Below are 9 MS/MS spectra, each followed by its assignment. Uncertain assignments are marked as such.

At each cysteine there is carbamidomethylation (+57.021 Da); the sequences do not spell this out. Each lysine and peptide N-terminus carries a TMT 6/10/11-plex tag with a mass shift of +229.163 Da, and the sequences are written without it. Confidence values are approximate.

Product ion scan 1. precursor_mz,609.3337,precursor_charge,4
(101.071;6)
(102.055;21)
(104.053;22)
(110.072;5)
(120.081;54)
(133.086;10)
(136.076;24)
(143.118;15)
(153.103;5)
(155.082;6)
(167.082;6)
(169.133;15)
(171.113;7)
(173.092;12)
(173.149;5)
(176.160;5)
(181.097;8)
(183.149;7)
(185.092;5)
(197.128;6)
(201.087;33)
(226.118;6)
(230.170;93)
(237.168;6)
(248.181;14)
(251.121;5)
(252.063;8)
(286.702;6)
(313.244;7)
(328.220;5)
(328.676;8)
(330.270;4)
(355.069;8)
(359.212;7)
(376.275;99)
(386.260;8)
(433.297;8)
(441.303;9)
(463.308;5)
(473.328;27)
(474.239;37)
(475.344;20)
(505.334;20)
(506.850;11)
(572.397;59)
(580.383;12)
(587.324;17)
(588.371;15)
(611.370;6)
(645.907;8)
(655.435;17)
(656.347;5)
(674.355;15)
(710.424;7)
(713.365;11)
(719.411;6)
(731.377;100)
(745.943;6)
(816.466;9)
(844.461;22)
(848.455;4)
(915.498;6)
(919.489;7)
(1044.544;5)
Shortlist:
* EDLSGIAEMFKT(ph)PVK at M+2 - 0.99
Elemental formula: C98[13C]12H182N20[15N]3O33PS
Calculated mass: 2431.3042 Da
Explained intensity: 76%
Species: Homo sapiens
Precursor neutral mass: 2433.306 Da (M+2 peak)
Marked peaks: 731.377 b5 | 376.275 y1 | 230.170 intact tag | 572.397 y3 | 120.081 imm(F) | 474.239 b2 | 201.087 internal-AE | 844.461 b6 | 104.053 imm(M) | 102.055 imm(E) | 505.334 internal-FK | 475.344 y2 | 655.435 y4-H3PO4 | 587.324 b3 | 674.355 b4 | 143.118 internal-GI-CO | 169.133 internal-PV-CO | 173.092 internal-AE-CO | 580.383 y6-H3PO4²⁺ | 506.850 y5-H3PO4²⁺ | 713.365 b5-H2O | 816.466 a6 | 645.907 y7-H3PO4²⁺ | 710.424 y8-H3PO4²⁺ | 171.113 internal-GI | 359.212 b1 | 915.498 b7 | 286.702 y3²⁺ | 745.943 y9-H3PO4²⁺ | 197.128 internal-PV | 328.220 y4-H3PO4²⁺ | 1044.544 b8 | 656.347 b4-H2O

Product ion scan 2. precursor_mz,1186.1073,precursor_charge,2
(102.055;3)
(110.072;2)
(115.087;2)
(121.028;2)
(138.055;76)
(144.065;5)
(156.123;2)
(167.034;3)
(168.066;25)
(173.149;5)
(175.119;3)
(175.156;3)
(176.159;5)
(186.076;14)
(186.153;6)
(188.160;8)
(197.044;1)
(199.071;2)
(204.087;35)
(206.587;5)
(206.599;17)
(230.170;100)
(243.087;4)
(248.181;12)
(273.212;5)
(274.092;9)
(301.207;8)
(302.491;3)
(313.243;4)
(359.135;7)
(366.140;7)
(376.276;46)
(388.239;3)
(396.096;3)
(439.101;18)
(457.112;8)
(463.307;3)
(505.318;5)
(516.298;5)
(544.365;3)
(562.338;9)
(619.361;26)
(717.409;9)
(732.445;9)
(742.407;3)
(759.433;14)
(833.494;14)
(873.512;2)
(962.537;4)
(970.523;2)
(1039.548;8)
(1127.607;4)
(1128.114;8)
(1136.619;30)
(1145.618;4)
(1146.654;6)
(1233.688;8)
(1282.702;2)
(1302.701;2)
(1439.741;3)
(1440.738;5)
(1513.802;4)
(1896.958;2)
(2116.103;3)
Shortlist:
* ASQSRPNS(ph)SALETLGGEK at M+1 - 0.95
Elemental formula: C90[13C]8H167N26[15N]2O37P
Calculated mass: 2369.1994 Da
Explained intensity: 49%
Species: Homo sapiens
Precursor neutral mass: 2370.200 Da (M+1 peak)
Marked peaks: 230.170 intact tag | 376.276 y1 | 1136.619 prec-H3PO4²⁺ | 619.361 y4 | 833.494 y6 | 759.433 b5 | 732.445 y5 | 562.338 y3 | 1039.548 b8-H3PO4 | 301.207 b1 | 1233.688 y10 | 1146.654 y9 | 1440.738 b12-H3PO4 isotope | 505.318 y2 | 516.298 b3 | 273.212 a1 | 1513.802 y13-H3PO4 | 962.537 y7 | 388.239 b2 | 102.055 imm(E) | 1439.741 b12-H3PO4 | 742.407 b5-NH3 | 970.523 b7 | 1896.958 b17-H3PO4 | 1302.701 y11-H3PO4

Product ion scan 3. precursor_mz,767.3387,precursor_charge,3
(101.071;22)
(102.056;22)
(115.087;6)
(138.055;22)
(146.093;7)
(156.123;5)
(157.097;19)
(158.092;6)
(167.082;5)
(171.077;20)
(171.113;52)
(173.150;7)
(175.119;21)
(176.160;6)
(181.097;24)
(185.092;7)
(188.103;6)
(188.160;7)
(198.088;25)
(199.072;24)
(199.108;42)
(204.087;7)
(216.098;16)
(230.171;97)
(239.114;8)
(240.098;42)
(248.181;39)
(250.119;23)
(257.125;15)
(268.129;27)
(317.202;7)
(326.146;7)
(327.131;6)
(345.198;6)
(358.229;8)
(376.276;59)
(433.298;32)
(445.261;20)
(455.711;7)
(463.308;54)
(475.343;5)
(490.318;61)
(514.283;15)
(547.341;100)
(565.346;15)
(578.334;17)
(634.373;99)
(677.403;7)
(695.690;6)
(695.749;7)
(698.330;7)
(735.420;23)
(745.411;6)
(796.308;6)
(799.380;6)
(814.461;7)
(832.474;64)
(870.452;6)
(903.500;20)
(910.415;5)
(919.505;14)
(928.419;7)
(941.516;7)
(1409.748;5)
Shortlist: not identified
Precursor neutral mass: 2298.994 Da

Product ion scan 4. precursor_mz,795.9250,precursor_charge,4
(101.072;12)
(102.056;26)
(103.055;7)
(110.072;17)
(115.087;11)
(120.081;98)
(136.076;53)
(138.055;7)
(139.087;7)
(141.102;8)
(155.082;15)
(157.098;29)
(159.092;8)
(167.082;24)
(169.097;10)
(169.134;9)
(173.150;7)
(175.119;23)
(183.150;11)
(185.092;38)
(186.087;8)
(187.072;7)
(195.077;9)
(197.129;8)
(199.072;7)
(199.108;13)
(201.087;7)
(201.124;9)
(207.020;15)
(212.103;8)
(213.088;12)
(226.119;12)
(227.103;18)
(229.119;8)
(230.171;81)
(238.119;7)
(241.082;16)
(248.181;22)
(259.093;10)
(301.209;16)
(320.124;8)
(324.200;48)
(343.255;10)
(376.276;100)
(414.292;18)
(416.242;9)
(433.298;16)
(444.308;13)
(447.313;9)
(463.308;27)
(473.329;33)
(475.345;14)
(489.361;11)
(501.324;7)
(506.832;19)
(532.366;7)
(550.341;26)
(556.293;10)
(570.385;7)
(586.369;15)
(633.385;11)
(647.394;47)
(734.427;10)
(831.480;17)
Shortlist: not identified
Precursor neutral mass: 3179.671 Da

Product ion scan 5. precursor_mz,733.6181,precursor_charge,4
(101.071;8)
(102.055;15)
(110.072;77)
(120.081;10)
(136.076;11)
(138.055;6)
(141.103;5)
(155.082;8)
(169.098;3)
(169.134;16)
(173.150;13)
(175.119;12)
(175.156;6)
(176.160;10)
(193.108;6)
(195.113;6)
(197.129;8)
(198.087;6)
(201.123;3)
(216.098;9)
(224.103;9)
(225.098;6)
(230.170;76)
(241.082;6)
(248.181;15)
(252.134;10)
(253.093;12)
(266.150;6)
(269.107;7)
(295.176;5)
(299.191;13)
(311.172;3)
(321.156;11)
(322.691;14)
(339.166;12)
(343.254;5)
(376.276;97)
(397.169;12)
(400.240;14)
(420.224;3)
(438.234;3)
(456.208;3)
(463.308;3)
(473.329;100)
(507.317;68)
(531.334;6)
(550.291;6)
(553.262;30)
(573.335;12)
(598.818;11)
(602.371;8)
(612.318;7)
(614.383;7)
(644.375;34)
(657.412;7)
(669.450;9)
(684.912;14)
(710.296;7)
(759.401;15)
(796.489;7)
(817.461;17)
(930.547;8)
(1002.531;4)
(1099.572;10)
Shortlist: unidentified
Precursor neutral mass: 2930.443 Da

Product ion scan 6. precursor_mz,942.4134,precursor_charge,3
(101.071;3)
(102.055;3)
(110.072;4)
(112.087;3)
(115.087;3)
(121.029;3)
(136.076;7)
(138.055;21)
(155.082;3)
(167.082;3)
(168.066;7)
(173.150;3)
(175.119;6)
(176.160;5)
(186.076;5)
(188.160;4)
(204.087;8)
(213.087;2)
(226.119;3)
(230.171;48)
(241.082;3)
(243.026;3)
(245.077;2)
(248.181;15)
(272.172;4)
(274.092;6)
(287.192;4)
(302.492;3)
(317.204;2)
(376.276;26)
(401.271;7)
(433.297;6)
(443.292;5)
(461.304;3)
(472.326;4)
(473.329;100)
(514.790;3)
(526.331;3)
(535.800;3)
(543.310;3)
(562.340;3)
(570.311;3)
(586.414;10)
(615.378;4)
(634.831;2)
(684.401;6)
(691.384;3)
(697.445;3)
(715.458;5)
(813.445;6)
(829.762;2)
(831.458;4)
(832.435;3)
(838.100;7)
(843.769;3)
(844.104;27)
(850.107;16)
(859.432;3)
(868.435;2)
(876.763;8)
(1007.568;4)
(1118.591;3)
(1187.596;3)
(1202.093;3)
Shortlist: unidentified
Precursor neutral mass: 2824.218 Da

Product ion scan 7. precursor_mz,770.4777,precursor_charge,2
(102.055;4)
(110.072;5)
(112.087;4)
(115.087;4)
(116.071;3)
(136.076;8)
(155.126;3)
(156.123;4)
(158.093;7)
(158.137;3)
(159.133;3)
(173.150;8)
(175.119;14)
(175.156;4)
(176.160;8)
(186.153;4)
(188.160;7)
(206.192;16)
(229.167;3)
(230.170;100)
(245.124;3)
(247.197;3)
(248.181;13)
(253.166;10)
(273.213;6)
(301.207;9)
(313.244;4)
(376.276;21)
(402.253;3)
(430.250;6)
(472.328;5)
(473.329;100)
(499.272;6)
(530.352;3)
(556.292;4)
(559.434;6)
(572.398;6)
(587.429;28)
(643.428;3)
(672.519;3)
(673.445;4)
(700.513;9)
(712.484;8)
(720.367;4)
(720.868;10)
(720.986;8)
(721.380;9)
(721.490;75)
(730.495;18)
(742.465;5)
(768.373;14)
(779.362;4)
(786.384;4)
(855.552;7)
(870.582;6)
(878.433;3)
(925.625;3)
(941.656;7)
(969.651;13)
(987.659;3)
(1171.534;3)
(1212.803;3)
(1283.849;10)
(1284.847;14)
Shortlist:
* KLS(ph)TVPK - 0.95
Elemental formula: C59[13C]12H126N12[15N]3O19P
Calculated mass: 1538.9406 Da
Explained intensity: 55%
Species: Homo sapiens
Precursor neutral mass: 1538.941 Da
Marked peaks: 230.170 intact tag | 473.329 y2 | 721.490 prec-H3PO4²⁺ | 587.429 b1 | 376.276 y1 | 969.651 b5-H3PO4 | 700.513 b2 | 855.552 y6-H3PO4 | 559.434 a1 | 870.582 b4-H3PO4 | 572.398 y3 | 742.465 y5-H3PO4 | 673.445 y4 | 672.519 a2

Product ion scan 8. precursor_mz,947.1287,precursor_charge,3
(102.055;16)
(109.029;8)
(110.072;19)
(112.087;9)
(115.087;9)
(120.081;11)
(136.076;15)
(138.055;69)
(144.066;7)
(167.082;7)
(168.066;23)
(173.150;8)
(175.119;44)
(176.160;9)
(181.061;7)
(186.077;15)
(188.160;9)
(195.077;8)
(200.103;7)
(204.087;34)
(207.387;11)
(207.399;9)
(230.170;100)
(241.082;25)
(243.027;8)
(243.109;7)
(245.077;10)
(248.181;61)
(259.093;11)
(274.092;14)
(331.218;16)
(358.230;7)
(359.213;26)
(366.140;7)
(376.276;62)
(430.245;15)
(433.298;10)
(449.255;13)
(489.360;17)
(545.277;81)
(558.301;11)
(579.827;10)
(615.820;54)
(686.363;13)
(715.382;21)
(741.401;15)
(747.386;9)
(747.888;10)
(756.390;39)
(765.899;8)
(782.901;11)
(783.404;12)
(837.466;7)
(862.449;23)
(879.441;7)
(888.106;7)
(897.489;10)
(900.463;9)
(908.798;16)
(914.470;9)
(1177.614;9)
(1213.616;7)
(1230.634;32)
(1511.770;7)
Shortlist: unidentified
Precursor neutral mass: 2838.364 Da

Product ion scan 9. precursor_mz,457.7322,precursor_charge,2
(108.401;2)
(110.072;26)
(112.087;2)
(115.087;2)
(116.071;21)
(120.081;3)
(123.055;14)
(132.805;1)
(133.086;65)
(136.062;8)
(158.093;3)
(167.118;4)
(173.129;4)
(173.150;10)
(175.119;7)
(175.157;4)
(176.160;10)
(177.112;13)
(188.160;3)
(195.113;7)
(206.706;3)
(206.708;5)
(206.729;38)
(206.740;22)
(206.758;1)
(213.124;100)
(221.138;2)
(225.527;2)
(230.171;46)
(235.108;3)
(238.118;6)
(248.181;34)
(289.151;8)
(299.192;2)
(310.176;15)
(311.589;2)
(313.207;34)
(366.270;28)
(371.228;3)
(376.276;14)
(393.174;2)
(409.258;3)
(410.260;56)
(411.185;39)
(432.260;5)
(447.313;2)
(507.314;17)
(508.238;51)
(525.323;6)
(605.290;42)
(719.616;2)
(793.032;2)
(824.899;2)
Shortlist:
* CASGPPP - 0.98
Elemental formula: C36[13C]4H64N9[15N]O12S
Calculated mass: 913.4530 Da
Explained intensity: 29%
Species: Homo sapiens
Precursor neutral mass: 913.450 Da
Marked peaks: 213.124 y2 | 230.171 intact tag | 605.290 b4 | 116.071 y1 | 310.176 y3 | 195.113 y2-H2O

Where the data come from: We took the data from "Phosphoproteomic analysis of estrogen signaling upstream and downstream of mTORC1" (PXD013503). Source organism: Homo sapiens. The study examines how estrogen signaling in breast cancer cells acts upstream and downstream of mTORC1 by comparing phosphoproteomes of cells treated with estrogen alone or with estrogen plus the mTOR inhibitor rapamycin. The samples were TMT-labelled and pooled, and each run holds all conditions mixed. Acquisition instrument: Q Exactive.